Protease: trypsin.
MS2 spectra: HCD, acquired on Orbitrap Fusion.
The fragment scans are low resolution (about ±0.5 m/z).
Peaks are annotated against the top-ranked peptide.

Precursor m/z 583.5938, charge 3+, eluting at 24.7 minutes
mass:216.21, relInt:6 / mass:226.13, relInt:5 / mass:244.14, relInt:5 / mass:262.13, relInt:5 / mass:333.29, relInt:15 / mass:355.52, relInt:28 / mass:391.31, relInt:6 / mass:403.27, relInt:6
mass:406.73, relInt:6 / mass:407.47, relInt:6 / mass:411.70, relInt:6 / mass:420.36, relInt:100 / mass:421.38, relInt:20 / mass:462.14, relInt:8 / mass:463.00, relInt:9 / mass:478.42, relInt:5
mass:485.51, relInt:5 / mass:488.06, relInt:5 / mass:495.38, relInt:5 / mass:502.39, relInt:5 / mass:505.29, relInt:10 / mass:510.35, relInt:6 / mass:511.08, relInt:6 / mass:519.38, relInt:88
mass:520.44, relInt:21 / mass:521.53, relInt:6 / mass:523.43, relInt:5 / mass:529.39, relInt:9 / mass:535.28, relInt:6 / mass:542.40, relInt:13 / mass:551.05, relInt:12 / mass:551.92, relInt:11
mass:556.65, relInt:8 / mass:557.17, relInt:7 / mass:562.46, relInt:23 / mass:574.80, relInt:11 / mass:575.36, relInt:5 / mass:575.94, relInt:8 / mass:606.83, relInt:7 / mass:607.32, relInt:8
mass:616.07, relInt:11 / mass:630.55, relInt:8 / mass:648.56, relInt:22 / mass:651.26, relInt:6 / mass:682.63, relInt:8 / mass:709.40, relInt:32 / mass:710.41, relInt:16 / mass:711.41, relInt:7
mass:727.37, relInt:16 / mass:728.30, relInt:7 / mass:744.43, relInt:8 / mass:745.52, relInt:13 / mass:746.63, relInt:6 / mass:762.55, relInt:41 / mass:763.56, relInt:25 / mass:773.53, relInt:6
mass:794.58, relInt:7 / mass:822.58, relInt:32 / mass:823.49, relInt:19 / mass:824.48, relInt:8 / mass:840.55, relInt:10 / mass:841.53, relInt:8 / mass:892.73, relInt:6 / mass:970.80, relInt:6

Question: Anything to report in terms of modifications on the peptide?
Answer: Yes, the peptide carries oxidation on M7 and oxidation on M9.

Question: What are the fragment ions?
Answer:
y(3) +GTR 333.29
y(4) +S 420.36
y(5) +V 519.38
y(6) +E 648.56
y(7) +N 762.55
y(12)^2+ 682.63
b(5) 523.43
b(7) +GM[+15.9949] 727.37
b(8) +L 840.55
b(11)^2+ +M[+15.9949]NE 616.07
y(5)-NH3 502.39
y(7)-NH3 745.52
b(5)-H2O 505.29
b(10)-H2O^2+ 542.40
a(5) 495.38
y(4) M+1 421.38
y(5) M+1 520.44
b(7) M+1 728.30
y(7) M+1 763.56

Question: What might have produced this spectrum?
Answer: EGAQHGM[+15.9949]LM[+15.9949]NEVSGTR - 99%

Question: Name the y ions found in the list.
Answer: y3, y4, y5, y6, y7 and y12.

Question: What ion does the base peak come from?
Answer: At m/z 420.36: y(4), corresponding to the last 4 residues (SGTR), charge 1+.

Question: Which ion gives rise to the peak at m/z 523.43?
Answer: Peak at m/z 523.43, assigned b(5): the first 5 residues (EGAQH), charge 1+.